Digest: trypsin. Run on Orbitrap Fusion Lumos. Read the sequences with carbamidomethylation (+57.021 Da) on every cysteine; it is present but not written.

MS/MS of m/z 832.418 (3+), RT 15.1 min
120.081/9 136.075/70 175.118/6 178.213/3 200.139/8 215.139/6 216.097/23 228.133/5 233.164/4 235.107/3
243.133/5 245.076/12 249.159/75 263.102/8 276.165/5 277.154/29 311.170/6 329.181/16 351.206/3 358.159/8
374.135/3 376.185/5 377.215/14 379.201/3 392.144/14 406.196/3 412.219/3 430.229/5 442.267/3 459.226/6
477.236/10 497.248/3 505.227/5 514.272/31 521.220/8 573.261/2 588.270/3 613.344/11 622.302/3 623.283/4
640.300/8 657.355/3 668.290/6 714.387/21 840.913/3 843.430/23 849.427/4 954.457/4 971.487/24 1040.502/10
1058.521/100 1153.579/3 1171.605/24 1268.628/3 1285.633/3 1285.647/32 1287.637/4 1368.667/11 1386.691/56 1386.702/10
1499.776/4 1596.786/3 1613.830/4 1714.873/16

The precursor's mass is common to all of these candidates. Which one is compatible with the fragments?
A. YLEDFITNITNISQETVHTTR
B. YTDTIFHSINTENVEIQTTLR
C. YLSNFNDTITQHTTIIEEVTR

Answer A: YLEDFITNITNISQETVHTTR.

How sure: high, 99%
Assignments: y9+ at 1058.521, a2+ at 249.159, immonium Y at 136.075, y11+ at 1285.647, y4+ at 514.272, b2+ at 277.154, y10+ at 1171.605, y8+ at 971.487, internal TN at 216.097, y7+ at 843.430, y6+ at 714.387, y15+ at 1714.873, internal ITN at 329.181, internal EDF at 392.144, y3+ at 377.215, internal ED at 245.076, y5+ at 613.344, internal DFIT at 477.236, y12+ at 1386.702, y9-H2O+ at 1040.502, immonium F at 120.081, internal DF at 263.102, a5+ at 640.300, b4+ at 521.220, internal NI-CO at 200.139, internal LED at 358.159, internal ITN-H2O at 311.170, internal IT at 215.139, y1+ at 175.118, b5+ at 668.290, internal TNIT at 430.229, internal LEDF at 505.227, y2+ at 276.165, internal DFI at 376.185, internal LE at 243.133, internal NI at 228.133, y8-NH3+ at 954.457, y13+ at 1499.776, y14+ at 1613.830, y15-NH3++ at 849.427, internal DF-CO at 235.107, y14-NH3+ at 1596.786, b3+ at 406.196, y4-NH3+ at 497.248, internal ITNI at 442.267, internal EDF-H2O at 374.135, y11-NH3+ at 1268.628